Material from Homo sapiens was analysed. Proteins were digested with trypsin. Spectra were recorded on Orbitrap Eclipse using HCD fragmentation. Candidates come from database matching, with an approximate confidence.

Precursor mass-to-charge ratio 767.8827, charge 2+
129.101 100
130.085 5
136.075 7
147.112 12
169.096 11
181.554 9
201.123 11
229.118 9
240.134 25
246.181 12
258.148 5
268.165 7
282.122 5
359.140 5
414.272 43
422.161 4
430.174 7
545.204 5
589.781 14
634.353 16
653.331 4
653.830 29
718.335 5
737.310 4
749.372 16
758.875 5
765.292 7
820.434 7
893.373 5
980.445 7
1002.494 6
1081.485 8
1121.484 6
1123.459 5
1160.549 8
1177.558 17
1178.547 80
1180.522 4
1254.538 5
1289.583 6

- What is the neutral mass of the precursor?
  The value is 1533.751 Da, the product of (m/z − 1.00728) and 2.

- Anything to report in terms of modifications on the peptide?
  The answer is yes: carbamidomethylation on C6 and deamidation on N8.

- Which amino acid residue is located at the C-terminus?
  Lysine, symbol K.

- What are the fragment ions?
  147.112: y1, 246.181: y2, 414.272: y4, 634.353: y6, 749.372: y7, 820.434: y8, 980.445: y9, 1081.485: y10, 1178.547: y11, 589.781: y11 2+, 653.830: y12 2+, 718.335: y13 2+, 229.118: b2, 1121.484: b10, 1289.583: b12, 129.101: y1-H2O, 130.085: y1-NH3, 1160.549: y11-H2O, 201.123: a2, 758.875: parent-H2O 2+, 169.096: int PA, 268.165: int PAV, 359.140: int PTC(cam), 430.174: int PTC(cam)A, 545.204: int PTC(cam)AN(deam), 136.075: Imm-Y

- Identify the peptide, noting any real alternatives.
  VEKPTC(cam)AN(deam)GYPAVK
Match probability: 99%

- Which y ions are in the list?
  y1, y2, y4, y6, y7, y8, y9, y10, y11, y12 and y13.